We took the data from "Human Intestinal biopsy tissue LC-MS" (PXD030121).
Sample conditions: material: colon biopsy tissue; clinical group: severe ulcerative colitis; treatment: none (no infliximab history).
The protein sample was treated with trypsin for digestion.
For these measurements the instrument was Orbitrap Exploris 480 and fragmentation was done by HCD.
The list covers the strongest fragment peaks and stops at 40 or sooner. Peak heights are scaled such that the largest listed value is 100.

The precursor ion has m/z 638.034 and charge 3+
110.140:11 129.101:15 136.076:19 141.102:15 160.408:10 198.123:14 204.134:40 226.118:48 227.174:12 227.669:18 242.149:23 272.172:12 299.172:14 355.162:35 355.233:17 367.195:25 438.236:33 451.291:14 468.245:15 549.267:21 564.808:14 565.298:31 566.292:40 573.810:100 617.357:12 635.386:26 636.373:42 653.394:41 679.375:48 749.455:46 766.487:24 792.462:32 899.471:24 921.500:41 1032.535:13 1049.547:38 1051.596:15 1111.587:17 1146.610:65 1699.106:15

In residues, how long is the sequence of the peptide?
A total of 17 residues.

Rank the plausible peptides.
QLLLANLPQELLQAYGK
Chance of being right: 99%
Competing matches: none

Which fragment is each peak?
204.134 [y2] | 367.195 [y3] | 438.236 [y4] | 566.292 [y5] | 679.375 [y6] | 792.462 [y7] | 921.500 [y8] | 1049.547 [y9] | 1146.610 [y10] | 573.810 [y10^2+] | 242.149 [b2] | 355.233 [b3] | 653.394 [b6] | 766.487 [b7] | 129.101 [y1-18] | 549.267 [y5-17] | 1032.535 [y9-17] | 564.808 [y10-18^2+] | 565.298 [y10-17^2+] | 451.291 [b4-17] | 635.386 [b6-18] | 636.373 [b6-17] | 749.455 [b7-17] | 198.123 [int PQ-28] | 226.118 [int PQ] | 227.174 [int LL] | 299.172 [int LAN] | 355.162 [int PQE] | 468.245 [int LPQE] | 136.076 [imm(Y)]

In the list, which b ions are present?
b2, b3, b6 and b7.

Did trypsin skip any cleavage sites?
No site was missed.

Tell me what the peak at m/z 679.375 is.
m/z 679.375 represents y6, namely the last 6 residues (LQAYGK), charge 1+.